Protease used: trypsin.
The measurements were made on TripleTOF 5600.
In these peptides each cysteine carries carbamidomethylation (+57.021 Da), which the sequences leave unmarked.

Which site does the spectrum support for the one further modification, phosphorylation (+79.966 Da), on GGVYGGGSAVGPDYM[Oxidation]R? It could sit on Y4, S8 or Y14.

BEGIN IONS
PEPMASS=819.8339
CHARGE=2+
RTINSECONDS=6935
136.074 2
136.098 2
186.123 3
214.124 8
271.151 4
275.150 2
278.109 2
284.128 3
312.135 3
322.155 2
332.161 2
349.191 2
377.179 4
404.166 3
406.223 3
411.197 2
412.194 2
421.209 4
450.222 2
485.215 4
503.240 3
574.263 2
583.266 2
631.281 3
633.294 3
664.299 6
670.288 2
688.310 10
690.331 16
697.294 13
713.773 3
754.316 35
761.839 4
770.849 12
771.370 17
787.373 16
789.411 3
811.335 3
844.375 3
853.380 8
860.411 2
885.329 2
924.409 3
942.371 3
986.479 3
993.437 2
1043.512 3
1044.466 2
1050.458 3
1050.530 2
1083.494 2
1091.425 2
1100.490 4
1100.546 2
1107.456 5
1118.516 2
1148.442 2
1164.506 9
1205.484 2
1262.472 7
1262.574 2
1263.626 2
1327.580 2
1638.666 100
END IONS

With the modification at S8, the peptide reads GGVYGGGS[Phospho]AVGPDYM[Oxidation]R. Evidence: b_4 at 377.179, y_9 at 1091.425 and y_12 at 1262.472. Fits S8. Does not fit Y4. The modification must be on S8, not on Y14, to fit y_5 at 697.294, y_6 at 754.316 and y_7 at 853.380.

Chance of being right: 99%
Ions assigned: {"136.074": "immonium Y", "186.123": "a_3", "322.155": "y_2", "377.179": "b_4", "485.215": "y_3", "633.294": "y_5-CH4SO", "664.299": "y_13-H3PO4++", "688.310": "b_9-H3PO4", "697.294": "y_5", "754.316": "y_6", "770.849": "precursor-H3PO4++", "787.373": "b_10-H3PO4", "811.335": "precursor-NH3++", "853.380": "y_7", "924.409": "y_8", "942.371": "b_11", "993.437": "y_9-H3PO4", "1050.458": "y_10-H3PO4", "1091.425": "y_9", "1148.442": "y_10", "1164.506": "y_12-H3PO4", "1205.484": "y_11", "1262.472": "y_12", "1327.580": "y_13-H3PO4"}